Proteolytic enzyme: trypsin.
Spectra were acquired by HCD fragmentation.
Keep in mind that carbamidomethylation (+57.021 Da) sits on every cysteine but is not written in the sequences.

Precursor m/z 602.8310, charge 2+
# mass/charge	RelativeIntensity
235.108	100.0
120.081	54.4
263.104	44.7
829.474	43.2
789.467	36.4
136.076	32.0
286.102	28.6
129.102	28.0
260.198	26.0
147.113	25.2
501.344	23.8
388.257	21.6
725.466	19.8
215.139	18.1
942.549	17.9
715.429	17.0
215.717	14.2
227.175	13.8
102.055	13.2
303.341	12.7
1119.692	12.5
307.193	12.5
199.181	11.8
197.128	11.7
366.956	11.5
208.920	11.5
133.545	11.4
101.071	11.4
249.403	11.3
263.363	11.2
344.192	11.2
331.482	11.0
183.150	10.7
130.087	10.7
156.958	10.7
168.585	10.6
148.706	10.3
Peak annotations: y1 +K 147.113, y2 +L 260.198, y3 +Q 388.257, y4 +I 501.344, y6 +DV 715.429, y7 +N 829.474, b2 +DF 263.104, y1-H2O 129.102, y1-NH3 130.087, a2 235.108, imm(Q) 101.071, imm(F) 120.081
Matches: {"DFLNDVIQLK": "almost certain"}
Modifications: none
Chemical formula: C55H89N13O17
Monoisotopic mass: 1203.6499 Da
Error: -2.1 ppm
Cleavages seen: 7 of 9